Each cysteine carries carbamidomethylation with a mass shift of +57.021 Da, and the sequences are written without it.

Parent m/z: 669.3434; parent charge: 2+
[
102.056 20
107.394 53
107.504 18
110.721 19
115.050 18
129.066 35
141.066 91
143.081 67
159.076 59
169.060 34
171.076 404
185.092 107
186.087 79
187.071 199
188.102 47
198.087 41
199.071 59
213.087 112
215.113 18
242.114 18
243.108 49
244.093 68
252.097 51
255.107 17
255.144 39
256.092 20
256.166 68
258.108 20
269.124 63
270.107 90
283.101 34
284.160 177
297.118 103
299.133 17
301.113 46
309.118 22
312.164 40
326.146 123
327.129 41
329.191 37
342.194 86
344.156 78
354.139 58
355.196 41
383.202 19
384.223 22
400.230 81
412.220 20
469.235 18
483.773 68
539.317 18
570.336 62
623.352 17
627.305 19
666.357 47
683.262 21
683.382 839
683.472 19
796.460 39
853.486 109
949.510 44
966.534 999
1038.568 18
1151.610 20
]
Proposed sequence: GEGGAP(ox)GLP(ox)GIAGPR (fairly confident, 90%)
Modified residues: oxidation on P6 and oxidation on P9
Formula: C56H92N18O20
Calculated mass: 1336.6735 Da
Backbone bonds with an ion: 10 of 14
Source protein: Collagen alpha-1(III) chain (COL3A1, P02461)
Location: 780-794
Stretches of unproven order: G1-E2, G10-I11, G13-R15
Labelled peaks: 329.19 y3+, 400.23 y4+, 570.34 y6+, 683.38 y7+, 342.19 y7++, 796.46 y8+, 853.49 y9+, 966.53 y10+, 483.77 y10++, 1151.61 y13+, 187.07 b2+, 244.09 b3+, 301.11 b4+, 255.14 y2-NH3+, 312.16 y3-NH3+, 383.20 y4-NH3+, 666.36 y7-NH3+, 949.51 y10-NH3+, 169.06 b2-H2O+, 283.10 b4-H2O+, 354.14 b5-H2O+, 159.08 a2+, 115.05 internal-GG, 129.07 internal-GA, 143.08 internal-P(ox)G-CO, 171.08 internal-P(ox)G, 185.09 internal-AP(ox), 186.09 internal-GGA, 242.11 internal-GAP(ox), 284.16 internal-P(ox)GL, 299.13 internal-GGAP(ox), 355.20 internal-AP(ox)GL, 412.22 internal-P(ox)GIAG, 102.06 immonium E

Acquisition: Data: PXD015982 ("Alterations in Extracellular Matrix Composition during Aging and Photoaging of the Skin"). Sample: Homo sapiens. The sample: material: skin, forearm (sun-exposed); extract: insoluble ECM fraction (CNBr digest). Digestion: trypsin. Tandem mass spectra were obtained on LTQ Orbitrap Velos by means of HCD fragmentation.